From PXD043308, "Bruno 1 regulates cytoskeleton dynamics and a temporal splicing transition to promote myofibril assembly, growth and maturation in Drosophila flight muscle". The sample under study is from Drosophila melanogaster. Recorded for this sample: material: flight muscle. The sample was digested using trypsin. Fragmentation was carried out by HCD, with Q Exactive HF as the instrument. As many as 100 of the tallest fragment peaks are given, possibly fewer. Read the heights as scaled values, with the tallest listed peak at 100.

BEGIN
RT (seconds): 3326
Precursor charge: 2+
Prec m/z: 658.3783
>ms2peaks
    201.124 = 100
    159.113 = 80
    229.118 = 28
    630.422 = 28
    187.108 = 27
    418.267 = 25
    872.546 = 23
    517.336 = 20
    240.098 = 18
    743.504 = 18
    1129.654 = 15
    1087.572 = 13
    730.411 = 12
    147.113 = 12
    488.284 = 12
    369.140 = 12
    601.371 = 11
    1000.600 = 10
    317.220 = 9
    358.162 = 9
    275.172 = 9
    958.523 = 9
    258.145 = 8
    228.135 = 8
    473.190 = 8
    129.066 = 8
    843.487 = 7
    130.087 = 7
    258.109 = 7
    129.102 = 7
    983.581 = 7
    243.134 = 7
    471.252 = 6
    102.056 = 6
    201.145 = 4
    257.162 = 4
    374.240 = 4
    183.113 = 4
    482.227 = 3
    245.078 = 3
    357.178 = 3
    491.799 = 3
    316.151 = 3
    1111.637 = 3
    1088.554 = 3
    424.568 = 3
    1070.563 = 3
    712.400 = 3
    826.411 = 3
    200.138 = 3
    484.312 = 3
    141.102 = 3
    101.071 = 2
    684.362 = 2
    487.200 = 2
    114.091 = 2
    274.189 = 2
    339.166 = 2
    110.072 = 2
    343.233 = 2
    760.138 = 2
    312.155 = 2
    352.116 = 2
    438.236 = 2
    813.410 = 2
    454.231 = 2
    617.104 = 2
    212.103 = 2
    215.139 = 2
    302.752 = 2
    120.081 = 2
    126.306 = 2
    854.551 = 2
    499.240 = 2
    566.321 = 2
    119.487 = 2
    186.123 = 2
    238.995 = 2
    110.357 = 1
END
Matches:
  SVEQEILVTGIK, probability 99%
Mods: none
Share of listed intensity explained: 66%
Bond coverage: 9 of 11
Order not fixed by the main ion series: S1-V2, G10-I11
Assignments:
- 101.071: immonium Q
- 102.056: immonium E
- 129.102: y1-H2O
- 130.087: y1-NH3
- 147.113: y1
- 159.113: a2
- 183.113: VT-H2O internal
- 187.108: b2
- 201.124: VT internal
- 215.139: EI-CO internal
- 240.098: EQ-H2O internal
- 243.134: EI internal
- 258.109: EQ internal
- 258.145: VTG internal
- 316.151: b3
- 317.220: y3
- 339.166: VEQ-H2O internal
- 357.178: VEQ internal
- 418.267: y4
- 491.799: y9-H2O^2
- 517.336: y5
- 630.422: y6
- 743.504: y7
- 872.546: y8
- 983.581: y9-NH3
- 1000.600: y9
- 1111.637: y10-H2O
- 1129.654: y10
Likely co-fragmented peptide: DIEDLELNVQK/2 at m/z 658.34, with b2 229.118, y2 275.172, b3 358.162, y3 374.240, b4 473.190, y4 488.284, y5 601.371, y6 730.411, y8 958.523, y9 1087.572